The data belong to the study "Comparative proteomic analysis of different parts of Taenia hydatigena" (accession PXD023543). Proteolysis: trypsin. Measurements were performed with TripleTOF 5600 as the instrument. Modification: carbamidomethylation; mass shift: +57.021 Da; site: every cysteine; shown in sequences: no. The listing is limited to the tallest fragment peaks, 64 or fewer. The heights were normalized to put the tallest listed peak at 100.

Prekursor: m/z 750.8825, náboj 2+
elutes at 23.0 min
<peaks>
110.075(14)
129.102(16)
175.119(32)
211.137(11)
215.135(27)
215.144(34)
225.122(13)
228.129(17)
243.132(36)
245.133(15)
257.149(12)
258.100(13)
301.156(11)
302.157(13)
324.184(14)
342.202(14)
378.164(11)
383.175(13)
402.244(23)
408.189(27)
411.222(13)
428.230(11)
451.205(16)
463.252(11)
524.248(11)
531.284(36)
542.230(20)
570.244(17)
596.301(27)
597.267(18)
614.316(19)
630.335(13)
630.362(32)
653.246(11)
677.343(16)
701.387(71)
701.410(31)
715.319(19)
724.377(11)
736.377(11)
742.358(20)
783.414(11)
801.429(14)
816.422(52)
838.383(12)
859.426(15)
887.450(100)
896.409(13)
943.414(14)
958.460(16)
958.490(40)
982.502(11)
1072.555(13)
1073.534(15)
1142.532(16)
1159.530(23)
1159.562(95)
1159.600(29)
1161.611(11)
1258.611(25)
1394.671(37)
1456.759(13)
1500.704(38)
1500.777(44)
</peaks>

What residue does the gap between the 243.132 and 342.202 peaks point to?
The spacing comes out at 99.070. That corresponds to valine (V), residue mass 99.068.

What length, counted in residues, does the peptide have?
It contains 14 residues.

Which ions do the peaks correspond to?
y1 +R (175.12); y3 +NI (402.24); y4 +E (531.28); y5 +V (630.36); y6 +A (701.39); y7 +D (816.42); y8 +A (887.45); y9 +A (958.49); y10 +N (1072.56); y11 +S (1159.56); y12 +V (1258.61); b2 +EL (243.13); b3 +V (342.20); b6 +SNA (614.32); y11-NH3 (1142.53); y13-H2O++ (677.34); b2-H2O (225.12); b3-H2O (324.18); b4-H2O (411.22); b6-H2O (596.30); a2 (215.14); parent-NH3++ (742.36)

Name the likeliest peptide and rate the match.
ELVSNAADAVENIR (99%)

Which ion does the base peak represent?
mz=887.450; ion=y8; description=the last 8 residues (ADAVENIR), charge 1+

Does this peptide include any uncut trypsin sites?
Missed sites: 0.

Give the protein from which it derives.
Endoplasmin (TcWFU_001978, A0ABR4QLB8, Taenia crassiceps), residues 89 to 102 (shared; other genes: 1).